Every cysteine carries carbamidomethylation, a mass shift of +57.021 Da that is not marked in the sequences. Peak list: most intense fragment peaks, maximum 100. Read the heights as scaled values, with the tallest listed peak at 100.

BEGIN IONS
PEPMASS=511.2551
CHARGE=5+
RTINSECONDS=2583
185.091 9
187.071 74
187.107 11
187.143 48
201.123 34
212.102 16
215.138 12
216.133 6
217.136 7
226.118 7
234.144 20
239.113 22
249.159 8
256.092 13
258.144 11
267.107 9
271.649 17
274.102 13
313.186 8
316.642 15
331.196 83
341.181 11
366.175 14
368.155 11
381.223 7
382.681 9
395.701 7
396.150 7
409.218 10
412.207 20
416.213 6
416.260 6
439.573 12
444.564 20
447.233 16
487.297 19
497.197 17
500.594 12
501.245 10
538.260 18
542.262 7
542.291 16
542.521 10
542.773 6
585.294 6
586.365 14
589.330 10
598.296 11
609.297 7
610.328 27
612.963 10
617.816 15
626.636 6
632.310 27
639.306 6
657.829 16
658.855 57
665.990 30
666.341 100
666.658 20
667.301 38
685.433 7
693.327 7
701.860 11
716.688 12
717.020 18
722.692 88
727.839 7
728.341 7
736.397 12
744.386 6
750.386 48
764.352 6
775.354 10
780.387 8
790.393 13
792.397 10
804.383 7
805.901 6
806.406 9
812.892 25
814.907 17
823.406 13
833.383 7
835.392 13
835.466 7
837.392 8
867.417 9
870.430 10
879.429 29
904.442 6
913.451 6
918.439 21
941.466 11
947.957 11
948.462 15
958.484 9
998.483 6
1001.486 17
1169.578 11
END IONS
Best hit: GESLGITHEEPAPHRPTSNPNPSK (prob. 99%)
Modifications: none | Elemental formula: C108H170N34O38 | Monoisotopic mass: 2551.2415 Da | Error: -0.9 ppm | Species: Sparus aurata | Order not shown by the fragments: G1-E2, G5-I6, P16-N19, P20-N21, S23-K24
Peak assignments: internal PS (185.091), b2 (187.071), internal IT-CO (187.143), internal SL (201.123), internal NP (212.102), internal IT (215.138), y2-H2O (216.133), y2 (234.144), internal TH (239.113), b3-H2O (256.092), internal SLG (258.144), internal HE (267.107), y5 2+ (271.649), b3 (274.102), y3-H2O (313.186), y3 (331.196), internal THE (368.155), internal HEE (396.150), internal GITH (409.218), y12 3+ (444.564), internal THEE (497.197), y14 3+ (500.594), y5 (542.291), y11-NH3 2+ (609.297), y11 2+ (617.816), y17 3+ (632.310), y6-NH3 (639.306), y12-NH3 2+ (657.829), y18 3+ (665.990), y12 2+ (666.341), y13 2+ (701.860), y20 3+ (722.692), b14 2+ (728.341), y14 2+ (750.386), y15-H2O 2+ (805.901), y15-H2O 2+ isotope (806.406), y15 2+ (814.907), y16-H2O 2+ (870.430), y16 2+ (879.429), y9 (941.466), y17 2+ (947.957), y17 2+ isotope (948.462), y18 2+ (998.483)

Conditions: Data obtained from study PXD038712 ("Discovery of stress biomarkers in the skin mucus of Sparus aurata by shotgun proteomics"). The biological source of the sample is Sparus aurata. Experimental condition: material: skin mucus; treatment: hypoxia. The digestion used trypsin. The mass spectrometer used for acquisition was Q Exactive.